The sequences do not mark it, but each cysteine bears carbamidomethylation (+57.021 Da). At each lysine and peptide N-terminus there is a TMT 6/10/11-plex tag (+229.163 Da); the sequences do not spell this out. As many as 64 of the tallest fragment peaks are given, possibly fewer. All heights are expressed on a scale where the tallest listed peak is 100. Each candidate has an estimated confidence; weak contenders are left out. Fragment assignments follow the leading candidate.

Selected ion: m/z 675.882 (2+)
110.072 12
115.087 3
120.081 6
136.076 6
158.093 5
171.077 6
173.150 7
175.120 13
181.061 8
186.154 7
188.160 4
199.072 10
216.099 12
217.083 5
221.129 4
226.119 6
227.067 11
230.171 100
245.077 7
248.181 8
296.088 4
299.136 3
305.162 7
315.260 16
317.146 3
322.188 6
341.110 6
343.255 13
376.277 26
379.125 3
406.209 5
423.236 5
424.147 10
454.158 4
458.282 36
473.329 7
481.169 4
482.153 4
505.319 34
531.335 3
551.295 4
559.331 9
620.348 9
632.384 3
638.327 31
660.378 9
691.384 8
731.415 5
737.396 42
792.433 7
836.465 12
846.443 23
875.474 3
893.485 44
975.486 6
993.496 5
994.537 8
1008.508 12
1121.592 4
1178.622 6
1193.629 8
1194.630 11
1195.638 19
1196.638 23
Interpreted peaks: cleaved tag = 230.17, y6 = 893.49, b2 = 458.28, y2 = 505.32, y1 = 376.28, b6 = 846.44, a1 = 315.26, b1 = 343.26, y7 = 1008.51, b3 = 559.33, y5 = 792.43, b7 = 975.49, a3 = 531.34, y6-H2O = 875.47
Rank 1: LN[Deamidated]TEGTEK (almost certain, 99%)
Molecular formula: C52[13C]8H101N11[15N]2O21
Calculated mass: 1349.7444 Da
Share of listed intensity explained: 44%
Backbone bonds with an ion: 5 of 7
Taxon: Mus musculus
Order taken from the database: E4-T6

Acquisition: The biological material was derived from Mus musculus. The study examines signaling changes underlying beta-cell dysfunction in obese diabetic db/db mice and their recovery toward a normal phenotype when moved from a hyperglycemic to a euglycemic environment. Pancreatic islets from db/db and wild-type mice were profiled by TMT-based quantitative phosphoproteomics and sialylated N-glycopeptide proteomics.